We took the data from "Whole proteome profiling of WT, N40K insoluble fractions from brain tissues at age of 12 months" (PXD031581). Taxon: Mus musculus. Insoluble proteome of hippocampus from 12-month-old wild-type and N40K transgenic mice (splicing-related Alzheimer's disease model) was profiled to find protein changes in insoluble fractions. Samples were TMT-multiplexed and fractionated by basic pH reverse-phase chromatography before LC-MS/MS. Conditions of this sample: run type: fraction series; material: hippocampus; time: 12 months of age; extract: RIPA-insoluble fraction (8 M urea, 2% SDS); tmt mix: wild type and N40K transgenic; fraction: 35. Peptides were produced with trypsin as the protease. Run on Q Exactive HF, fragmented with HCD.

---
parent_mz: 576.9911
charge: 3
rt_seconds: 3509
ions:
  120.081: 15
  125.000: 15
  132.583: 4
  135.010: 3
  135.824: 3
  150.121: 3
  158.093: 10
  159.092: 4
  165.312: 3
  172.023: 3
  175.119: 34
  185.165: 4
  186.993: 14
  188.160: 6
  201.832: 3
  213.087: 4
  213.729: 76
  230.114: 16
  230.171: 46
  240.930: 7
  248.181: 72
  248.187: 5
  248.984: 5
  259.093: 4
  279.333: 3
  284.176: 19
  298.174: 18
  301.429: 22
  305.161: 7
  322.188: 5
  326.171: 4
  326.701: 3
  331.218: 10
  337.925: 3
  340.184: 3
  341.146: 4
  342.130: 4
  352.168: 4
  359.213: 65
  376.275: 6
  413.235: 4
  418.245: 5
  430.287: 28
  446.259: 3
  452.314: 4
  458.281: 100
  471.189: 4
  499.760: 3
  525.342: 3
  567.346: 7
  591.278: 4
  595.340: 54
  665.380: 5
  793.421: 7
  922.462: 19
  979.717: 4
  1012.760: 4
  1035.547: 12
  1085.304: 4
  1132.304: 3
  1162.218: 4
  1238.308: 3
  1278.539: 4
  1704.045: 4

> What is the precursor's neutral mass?
Using (m/z − 1.00728) × 3, the mass is 1727.951 Da.

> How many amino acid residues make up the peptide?
12 residues in total.

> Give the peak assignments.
{"y1": 175.119, "y2": 322.188, "y6": 793.421, "y7": 922.462, "y8": 1035.547, "b1": 359.213, "b2": 458.281, "b3": 595.340, "b3++": 298.174, "y1-NH3": 158.093, "y2-NH3": 305.161, "y3-NH3": 418.245, "a1": 331.218, "a2": 430.287, "a3": 567.346, "TQ internal": 230.114, "EE internal": 259.093, "immonium F": 120.081, "whole tag": 230.171}

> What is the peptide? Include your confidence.
(tmt)-EVHVIEETQLFR
Estimated probability: 99%

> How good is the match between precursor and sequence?
The m/z calculates to 576.9876, so the error is +6.1 ppm.